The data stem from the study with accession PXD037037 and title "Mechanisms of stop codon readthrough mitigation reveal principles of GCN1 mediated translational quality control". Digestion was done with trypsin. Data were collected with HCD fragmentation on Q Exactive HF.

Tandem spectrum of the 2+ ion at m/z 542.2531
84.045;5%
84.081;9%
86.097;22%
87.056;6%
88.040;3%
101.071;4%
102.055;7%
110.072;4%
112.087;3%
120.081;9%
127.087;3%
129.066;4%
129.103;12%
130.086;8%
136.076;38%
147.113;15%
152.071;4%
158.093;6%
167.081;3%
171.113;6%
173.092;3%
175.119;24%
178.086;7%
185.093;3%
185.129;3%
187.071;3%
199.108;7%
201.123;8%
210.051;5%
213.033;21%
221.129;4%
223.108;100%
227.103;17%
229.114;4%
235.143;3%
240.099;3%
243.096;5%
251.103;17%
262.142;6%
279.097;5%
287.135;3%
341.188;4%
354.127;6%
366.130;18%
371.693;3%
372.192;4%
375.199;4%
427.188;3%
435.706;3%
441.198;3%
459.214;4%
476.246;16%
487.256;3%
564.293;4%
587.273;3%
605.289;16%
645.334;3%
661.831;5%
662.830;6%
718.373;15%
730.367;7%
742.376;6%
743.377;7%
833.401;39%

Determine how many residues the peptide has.
9 residues.

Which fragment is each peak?
223.108,a2
833.401,y7
136.076,Imm-Y
175.119,y1
86.097,Imm-L/I
366.130,b3
251.103,b2
605.289,y5
476.246,y4
718.373,y6
102.055,Imm-E
158.093,y1-17
279.097,int. YD
84.045,Imm-E-18
375.199,y3
112.087,Imm-R-17
88.040,Imm-D
173.092,int. TA
287.135,y2-17
587.273,y5-18

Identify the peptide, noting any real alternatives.
SYDLETAER, almost certain, 99%

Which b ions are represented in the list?
b2 and b3.

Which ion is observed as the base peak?
The peak at m/z 223.108 is a2: the first 2 residues (SY), charge 1+, minus CO.

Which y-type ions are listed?
y1, y3, y4, y5, y6 and y7.